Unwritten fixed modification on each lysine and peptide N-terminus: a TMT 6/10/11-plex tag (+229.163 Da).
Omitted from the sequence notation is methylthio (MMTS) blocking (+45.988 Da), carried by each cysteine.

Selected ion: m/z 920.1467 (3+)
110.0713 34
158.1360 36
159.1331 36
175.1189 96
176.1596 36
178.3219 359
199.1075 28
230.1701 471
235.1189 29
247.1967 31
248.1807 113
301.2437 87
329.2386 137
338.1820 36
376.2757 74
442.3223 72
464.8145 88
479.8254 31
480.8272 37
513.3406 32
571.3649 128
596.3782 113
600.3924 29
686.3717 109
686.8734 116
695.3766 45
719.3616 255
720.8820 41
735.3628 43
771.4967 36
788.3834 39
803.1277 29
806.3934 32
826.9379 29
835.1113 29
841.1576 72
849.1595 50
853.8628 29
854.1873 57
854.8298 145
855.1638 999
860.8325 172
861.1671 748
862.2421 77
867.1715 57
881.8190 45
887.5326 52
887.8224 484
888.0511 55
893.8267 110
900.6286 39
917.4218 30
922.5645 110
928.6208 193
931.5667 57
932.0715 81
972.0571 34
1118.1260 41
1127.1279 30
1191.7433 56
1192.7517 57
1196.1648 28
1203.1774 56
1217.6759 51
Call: VLEKPPS(ph)PKES(ph)PHFYR
Confidence in the match: secure, 99%
Next best: none found
Elemental formula: C113[13C]12H197N26[15N]3O36P2
Theoretical neutral mass: 2757.4265 Da
Error: -3.0 ppm
Bond coverage: 9 of 15
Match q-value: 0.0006
Organism: Mus musculus
Observed mass: 2757.418 Da
Stretches of unproven order: P6-S7, P8-S11, P12-F14
Annotated peaks: 175.1189 -> y1 +R | 338.1820 -> y2 +Y | 719.3616 -> y5 +PHF | 735.3628 -> y9++ | 329.2386 -> b1 +V | 442.3223 -> b2 +L | 571.3649 -> b3 +E | 928.6208 -> b4 +K | 464.8145 -> b4++ | 513.3406 -> b5++ +P | 788.3834 -> y6-H3PO4 | 917.4218 -> y7-H3PO4 | 686.3717 -> y9-H3PO4++ | 1191.7433 -> b7-H3PO4 | 596.3782 -> b7-H3PO4++ | 888.0511 -> b10-H3PO4++ | 301.2437 -> a1 | 900.6286 -> a4 | 600.3924 -> internal LEK | 110.0713 -> immonium H | 230.1701 -> whole tag | 686.8734 -> y9-H3PO4++ iso1 | 1192.7517 -> b7-H3PO4 iso1

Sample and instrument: Sample organism: Mus musculus. Sample conditions: strain: C57BL/6J; material: quadriceps muscle; extract: TiO2 phosphopeptide enrichment (acetyl-lysine flow-through); sex: male; mixed groups: young, aged, aged + Corylin, pooled reference. Proteolysis: trypsin. The measurements were made on Orbitrap Fusion Lumos.